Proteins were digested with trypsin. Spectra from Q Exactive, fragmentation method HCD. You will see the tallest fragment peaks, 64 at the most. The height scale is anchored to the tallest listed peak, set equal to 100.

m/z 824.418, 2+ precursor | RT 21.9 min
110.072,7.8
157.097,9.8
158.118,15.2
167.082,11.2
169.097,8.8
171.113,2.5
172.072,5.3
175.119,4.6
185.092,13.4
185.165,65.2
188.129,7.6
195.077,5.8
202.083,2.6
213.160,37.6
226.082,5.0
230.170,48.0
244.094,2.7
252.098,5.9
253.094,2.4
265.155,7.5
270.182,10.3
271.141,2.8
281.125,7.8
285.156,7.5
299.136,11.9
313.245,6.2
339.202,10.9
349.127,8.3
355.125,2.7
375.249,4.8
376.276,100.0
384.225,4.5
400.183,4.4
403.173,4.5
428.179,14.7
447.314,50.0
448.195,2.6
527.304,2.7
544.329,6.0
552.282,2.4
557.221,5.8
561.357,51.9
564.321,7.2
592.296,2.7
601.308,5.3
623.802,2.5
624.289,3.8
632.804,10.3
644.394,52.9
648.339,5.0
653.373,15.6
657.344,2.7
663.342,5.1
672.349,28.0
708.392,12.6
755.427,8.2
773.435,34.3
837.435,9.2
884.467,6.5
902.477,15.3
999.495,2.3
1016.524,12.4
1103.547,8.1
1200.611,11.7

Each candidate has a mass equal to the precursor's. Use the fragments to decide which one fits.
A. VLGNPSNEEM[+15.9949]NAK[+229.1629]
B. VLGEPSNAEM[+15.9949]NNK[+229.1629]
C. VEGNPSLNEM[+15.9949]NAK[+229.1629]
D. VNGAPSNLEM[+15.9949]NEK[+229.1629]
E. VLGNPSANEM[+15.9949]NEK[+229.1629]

Candidate A.

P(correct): 0.99
Assignments:
internal PS-28 157.097
internal PS-18 167.082
internal LG 171.113
internal GN 172.072
internal PS 185.092
a2 185.165
internal SN 202.083
b2 213.160
internal NE-18 226.082
cleaved tag 230.170
internal NE 244.094
b3 270.182
internal NPS-18 281.125
internal LGN 285.156
internal NPS 299.136
y1 376.276
b4 384.225
internal PSNE 428.179
y2 447.314
y3-17 544.329
internal PSNEE 557.221
y3 561.357
y9-18(2+) 623.802
y9-17(2+) 624.289
y9(2+) 632.804
y4-64 644.394
y4 708.392
y5-64 773.435
y5 837.435
y6-64 902.477
y7-64 1016.524
y9-64 1200.611